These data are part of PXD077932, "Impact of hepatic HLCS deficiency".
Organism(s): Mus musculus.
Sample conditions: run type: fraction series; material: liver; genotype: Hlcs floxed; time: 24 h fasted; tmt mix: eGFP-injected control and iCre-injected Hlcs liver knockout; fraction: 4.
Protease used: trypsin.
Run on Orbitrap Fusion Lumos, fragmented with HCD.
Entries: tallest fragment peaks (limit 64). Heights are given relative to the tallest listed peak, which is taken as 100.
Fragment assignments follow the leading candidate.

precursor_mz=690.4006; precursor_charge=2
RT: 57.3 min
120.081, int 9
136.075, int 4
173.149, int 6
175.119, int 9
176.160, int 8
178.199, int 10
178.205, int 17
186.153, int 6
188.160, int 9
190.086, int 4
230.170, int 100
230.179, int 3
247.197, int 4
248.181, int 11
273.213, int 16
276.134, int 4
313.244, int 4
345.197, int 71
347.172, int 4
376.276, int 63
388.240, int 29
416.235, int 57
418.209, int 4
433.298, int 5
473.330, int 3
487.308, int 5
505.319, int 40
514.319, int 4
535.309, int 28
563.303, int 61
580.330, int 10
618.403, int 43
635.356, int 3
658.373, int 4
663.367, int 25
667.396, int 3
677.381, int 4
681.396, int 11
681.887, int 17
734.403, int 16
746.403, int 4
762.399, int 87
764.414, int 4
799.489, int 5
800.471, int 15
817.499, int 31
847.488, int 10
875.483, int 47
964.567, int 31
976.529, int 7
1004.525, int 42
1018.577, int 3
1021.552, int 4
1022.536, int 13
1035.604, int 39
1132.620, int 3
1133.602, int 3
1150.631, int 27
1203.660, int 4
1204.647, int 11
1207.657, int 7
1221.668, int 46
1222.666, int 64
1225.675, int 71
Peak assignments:
230.170  intact tag
762.399  b5
345.197  b1
376.276  y1
563.303  b3
416.235  b2
875.483  b6
618.403  y3
1004.525  b7
505.319  y2
1035.604  y7
817.499  y5
964.567  y6
388.240  a2
535.309  a3
681.887  precursor-NH3²⁺
734.403  a5
800.471  y5-NH3
681.396  precursor-H2O²⁺
847.488  a6
120.081  imm F
976.529  a7
799.489  y5-H2O
487.308  y2-H2O
418.209  internal-AFQA
276.134  internal-FQ
347.172  internal-AFQ
1018.577  y7-NH3
What it could be:
#1 [+229.1629]-DAFQALEK[+229.1629] (0.99)
Mods: a TMT 6/10/11-plex tag on the N-terminus and a TMT 6/10/11-plex tag on K8
Formula: C57[13C]8H104N12[15N]2O18
Calculated monoisotopic mass: 1378.7862 Da
Precursor mass error: +0.3 ppm
Bond coverage: 6 of 7
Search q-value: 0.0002
Protein: Twinfilin-1 (Twf1, Q91YR1)
Protein positions: 185-192
Protein's organism: Mus musculus
Measured neutral mass: 1378.787 Da
Residues whose order the peaks leave open: Q4-A5